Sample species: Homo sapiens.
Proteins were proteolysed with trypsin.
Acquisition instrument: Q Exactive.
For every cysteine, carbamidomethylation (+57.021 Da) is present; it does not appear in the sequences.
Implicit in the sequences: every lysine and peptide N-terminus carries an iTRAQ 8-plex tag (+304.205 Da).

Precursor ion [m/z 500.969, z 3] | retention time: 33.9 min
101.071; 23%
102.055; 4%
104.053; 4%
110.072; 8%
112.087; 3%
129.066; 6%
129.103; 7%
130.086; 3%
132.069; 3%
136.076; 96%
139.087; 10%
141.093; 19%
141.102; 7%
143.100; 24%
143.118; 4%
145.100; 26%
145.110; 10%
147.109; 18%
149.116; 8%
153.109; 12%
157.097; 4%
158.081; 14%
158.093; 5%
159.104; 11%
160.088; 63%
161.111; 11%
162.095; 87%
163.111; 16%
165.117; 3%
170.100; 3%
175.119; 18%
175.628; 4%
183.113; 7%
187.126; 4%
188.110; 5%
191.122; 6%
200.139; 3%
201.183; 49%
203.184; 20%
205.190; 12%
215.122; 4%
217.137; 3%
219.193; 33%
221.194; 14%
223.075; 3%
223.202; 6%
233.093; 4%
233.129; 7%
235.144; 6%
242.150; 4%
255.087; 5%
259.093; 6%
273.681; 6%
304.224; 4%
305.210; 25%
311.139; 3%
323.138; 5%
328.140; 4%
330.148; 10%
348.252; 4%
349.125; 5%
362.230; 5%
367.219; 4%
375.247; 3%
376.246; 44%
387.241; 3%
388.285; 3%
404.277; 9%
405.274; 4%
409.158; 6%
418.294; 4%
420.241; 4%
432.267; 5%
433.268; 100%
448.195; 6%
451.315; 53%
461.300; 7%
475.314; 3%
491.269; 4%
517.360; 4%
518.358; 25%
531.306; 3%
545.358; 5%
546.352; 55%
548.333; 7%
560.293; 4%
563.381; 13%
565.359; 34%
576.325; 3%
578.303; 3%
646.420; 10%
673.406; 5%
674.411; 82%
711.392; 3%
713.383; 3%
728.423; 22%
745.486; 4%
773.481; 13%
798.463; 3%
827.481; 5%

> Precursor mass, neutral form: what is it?
1499.885 Da, from (m/z − 1.00728) × 3.

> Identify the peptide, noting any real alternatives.
AGLQVYNK - 0.99

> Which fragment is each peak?
y1 (451.315); y2 (565.359); y3 (728.423); y4 (827.481); b1 (376.246); b2 (433.268); b3 (546.352); b4 (674.411); b5 (773.481); y2-NH3 (548.333); y3-NH3 (711.392); a1 (348.252); a2 (405.274); a3 (518.358); a4 (646.420); a5 (745.486); Imm-Q (101.071); Imm-Y (136.076); tag ion (305.210)

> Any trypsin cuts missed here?
No.

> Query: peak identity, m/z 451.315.
For m/z 451.315, the assignment is y1: the last residue (K), charge 1+.

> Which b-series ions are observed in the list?
b1, b2, b3, b4 and b5.